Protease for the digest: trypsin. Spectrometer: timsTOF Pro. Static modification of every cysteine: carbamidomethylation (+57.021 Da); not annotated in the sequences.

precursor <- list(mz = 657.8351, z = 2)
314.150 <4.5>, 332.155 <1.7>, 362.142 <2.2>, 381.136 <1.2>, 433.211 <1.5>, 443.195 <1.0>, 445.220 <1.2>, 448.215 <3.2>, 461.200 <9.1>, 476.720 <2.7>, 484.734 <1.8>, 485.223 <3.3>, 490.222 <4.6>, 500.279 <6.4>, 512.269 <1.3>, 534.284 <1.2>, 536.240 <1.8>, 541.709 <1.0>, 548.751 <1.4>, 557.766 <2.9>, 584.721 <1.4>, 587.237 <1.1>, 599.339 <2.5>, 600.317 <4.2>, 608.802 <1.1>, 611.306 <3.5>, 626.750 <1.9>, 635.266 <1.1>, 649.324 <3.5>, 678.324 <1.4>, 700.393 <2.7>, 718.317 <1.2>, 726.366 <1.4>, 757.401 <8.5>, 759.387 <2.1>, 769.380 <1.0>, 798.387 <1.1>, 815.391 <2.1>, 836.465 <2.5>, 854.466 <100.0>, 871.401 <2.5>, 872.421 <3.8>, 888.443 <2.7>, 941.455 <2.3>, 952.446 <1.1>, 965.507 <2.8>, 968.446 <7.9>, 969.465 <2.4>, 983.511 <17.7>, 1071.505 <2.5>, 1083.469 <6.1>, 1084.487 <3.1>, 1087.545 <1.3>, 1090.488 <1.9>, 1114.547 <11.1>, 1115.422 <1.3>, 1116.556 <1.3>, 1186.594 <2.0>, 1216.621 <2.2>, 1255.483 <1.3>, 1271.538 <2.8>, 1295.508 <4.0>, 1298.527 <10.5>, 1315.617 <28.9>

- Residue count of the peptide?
  13 residues in total.

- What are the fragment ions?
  {"y5": 500.279, "y7 +TV": 700.393, "y9 +PG": 854.466, "y10 +E": 983.511, "y11 +M": 1114.547, "b4": 461.200, "b8": 815.391, "b11 +GQA": 1071.505, "b3-H2O": 314.150, "b4-H2O": 443.195, "a4": 433.211, "prec-NH3^2": 649.324}

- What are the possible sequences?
  VTMEPGTVGQAPK - very strong